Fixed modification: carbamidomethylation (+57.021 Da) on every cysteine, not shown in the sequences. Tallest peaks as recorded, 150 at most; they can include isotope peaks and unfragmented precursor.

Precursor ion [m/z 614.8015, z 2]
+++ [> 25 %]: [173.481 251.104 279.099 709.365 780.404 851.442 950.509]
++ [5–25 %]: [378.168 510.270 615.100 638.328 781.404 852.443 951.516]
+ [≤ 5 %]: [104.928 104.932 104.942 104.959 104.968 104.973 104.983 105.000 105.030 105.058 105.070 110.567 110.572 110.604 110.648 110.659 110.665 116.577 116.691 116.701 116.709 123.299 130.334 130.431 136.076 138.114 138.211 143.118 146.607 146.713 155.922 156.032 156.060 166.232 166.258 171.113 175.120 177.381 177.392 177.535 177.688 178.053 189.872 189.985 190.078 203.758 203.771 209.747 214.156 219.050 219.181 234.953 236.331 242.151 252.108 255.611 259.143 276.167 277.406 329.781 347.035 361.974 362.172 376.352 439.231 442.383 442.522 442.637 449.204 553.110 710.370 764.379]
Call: DYVAAAQAYTR, 99%
Chemical formula: C54H81N15O18
Calculated monoisotopic mass: 1227.5884 Da
Precursor error: +0.0 ppm
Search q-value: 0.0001
Precursor neutral mass: 1227.588 Da
Stretches of unproven order: D1-Y2
Assigned peaks:
175.120  y1
276.167  y2
439.231  y3
510.270  y4
638.328  y5
709.365  y6
780.404  y7
851.442  y8
950.509  y9
279.099  b2
378.168  b3
449.204  b4
259.143  y2-NH3
251.104  a2
143.118  int VA-CO
171.113  int VA
242.151  int VAA
136.076  imm Y
252.108  a2 M+1
710.370  y6 M+1
781.404  y7 M+1
852.443  y8 M+1
951.516  y9 M+1

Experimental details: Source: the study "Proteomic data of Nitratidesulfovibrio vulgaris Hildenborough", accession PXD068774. The sample comes from Nitratidesulfovibrio vulgaris str. Hildenborough. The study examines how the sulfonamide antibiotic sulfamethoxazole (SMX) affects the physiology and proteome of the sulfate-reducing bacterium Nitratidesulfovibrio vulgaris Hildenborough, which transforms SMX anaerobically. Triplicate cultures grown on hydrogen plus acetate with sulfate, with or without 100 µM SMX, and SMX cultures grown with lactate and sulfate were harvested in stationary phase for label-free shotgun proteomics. The proteins were cleaved with trypsin. MS/MS on Orbitrap Fusion, fragmentation by HCD.